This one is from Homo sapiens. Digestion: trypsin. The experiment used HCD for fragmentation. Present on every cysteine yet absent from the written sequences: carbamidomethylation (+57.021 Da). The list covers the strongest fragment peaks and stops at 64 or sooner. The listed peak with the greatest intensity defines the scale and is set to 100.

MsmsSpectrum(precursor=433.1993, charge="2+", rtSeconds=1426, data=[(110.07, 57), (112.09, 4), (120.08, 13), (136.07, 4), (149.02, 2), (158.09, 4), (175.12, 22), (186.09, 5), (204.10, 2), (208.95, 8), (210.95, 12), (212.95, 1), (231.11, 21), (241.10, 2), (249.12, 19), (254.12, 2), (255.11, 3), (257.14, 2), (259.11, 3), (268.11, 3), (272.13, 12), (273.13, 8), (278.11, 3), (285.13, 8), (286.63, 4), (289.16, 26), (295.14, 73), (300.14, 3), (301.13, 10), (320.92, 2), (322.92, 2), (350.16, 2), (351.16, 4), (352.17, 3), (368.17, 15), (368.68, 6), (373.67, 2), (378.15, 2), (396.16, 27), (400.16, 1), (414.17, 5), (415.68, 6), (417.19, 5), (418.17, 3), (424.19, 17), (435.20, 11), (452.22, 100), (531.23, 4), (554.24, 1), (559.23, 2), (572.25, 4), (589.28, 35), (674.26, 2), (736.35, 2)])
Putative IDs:
- EFHYNR, probability 99%
Chemical formula: C39H52N12O11 | Monoisotopic mass: 864.3879 Da | Precursor error: -4.4 ppm | Share of listed intensity explained: 81% | Bond coverage: 5 of 5 | Measured neutral mass: 864.384 Da | Stretches of unproven order: none
Matched peaks: y3 at 452.22; y4++ at 295.14; Imm-H at 110.07; y4 at 589.28; b3-H2O at 396.16; y2 at 289.16; y1 at 175.12; a2 at 249.12; precursor-H2O++ at 424.19; Imm-F at 120.08; y2-NH3 at 272.13; y3-NH3 at 435.20; int. HY at 301.13; int. FH at 285.13; int. HY-CO at 273.13; y5++ at 368.68; b3 at 414.17; Imm-Y at 136.07; y4-NH3++ at 286.63; y1-NH3 at 158.09; y4-NH3 at 572.25; Imm-R-NH3 at 112.09; int. YN at 278.11; b2-H2O at 259.11; int. FH-CO at 257.14; b4-H2O at 559.23; y5 at 736.35; b5-NH3 at 674.26